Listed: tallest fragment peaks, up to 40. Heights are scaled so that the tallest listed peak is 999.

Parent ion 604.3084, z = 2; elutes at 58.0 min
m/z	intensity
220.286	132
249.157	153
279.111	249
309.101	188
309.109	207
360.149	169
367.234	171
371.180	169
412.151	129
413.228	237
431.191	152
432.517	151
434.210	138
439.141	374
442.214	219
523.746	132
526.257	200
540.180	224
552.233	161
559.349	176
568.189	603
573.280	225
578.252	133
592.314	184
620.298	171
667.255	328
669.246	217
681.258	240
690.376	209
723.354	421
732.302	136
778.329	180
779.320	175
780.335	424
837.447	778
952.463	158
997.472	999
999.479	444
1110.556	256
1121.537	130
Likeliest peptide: PLC(cam)FMEVLAK (99%)
Modifications: carbamidomethylation on C3
Formula: C55H90N12O14S2
Theoretical neutral mass: 1206.6141 Da
Intensity explained: 37%
Bonds covered: 6 of 9
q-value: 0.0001
Peaks accounted for:
220.286	132	?
249.157	153	?
279.111	249	?
309.101	188	?
309.109	207	?
360.149	169	?
367.234	171	?
371.180	169	b3
412.151	129	?
413.228	237	?
431.191	152	?
432.517	151	?
434.210	138	?
439.141	374	int. C(cam)FM
442.214	219	?
523.746	132	?
526.257	200	?
540.180	224	?
552.233	161	?
559.349	176	y5
568.189	603	int. C(cam)FME
573.280	225	?
578.252	133	?
592.314	184	?
620.298	171	?
667.255	328	?
669.246	217	?
681.258	240	?
690.376	209	y6
723.354	421	?
732.302	136	?
778.329	180	b6
779.320	175	?
780.335	424	?
837.447	778	y7
952.463	158	?
997.472	999	y8
999.479	444	?
1110.556	256	y9
1121.537	130	?

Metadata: The sample: organism: Macaca fascicularis; material: sperm. Proteins were subjected to digestion with trypsin. Tandem mass spectra were obtained on timsTOF Pro.